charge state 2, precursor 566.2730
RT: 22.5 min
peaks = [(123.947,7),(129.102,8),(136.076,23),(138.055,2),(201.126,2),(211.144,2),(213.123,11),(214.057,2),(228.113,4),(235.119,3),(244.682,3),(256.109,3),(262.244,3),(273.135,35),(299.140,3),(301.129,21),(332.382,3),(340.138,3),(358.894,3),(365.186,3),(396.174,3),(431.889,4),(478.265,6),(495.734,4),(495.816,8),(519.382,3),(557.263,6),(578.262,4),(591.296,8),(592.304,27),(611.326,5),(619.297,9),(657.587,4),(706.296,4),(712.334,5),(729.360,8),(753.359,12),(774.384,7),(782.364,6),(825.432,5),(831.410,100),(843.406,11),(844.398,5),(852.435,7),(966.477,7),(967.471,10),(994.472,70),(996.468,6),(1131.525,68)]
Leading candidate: HYGYNQRPP - 0.99
Modifications: none
Formula: C51H70N16O14
Calculated monoisotopic mass: 1130.5257 Da
Precursor error: +5.0 ppm
Intensity explained: 62%
Bond coverage: 5 of 8
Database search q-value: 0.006
Precursor neutral mass: 1130.531 Da
Residues the ladder does not order: N5-R7
Peak assignments: 136.076 (Imm-Y), 213.123 (y2), 273.135 (a2), 301.129 (b2), 340.138 (b3-18), 557.263 (prec-18(2+)), 611.326 (y5), 774.384 (y6), 831.410 (y7), 994.472 (y8), 1131.525 (prec)

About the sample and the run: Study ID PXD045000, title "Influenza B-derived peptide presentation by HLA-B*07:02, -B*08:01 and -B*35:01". The sample was obtained from Homo sapiens. Recorded for this sample: strain: C1R.B*35:01; material: B-lymphoblastoid cells; genotype: transfected with HLA-B*35:01; treatment: uninfected; extract: HLA class I peptides immunopurified with W6/32 antibody; fraction: pool 7. Protease treatment was omitted before the peptides were measured. Tandem mass spectra were obtained on Q Exactive.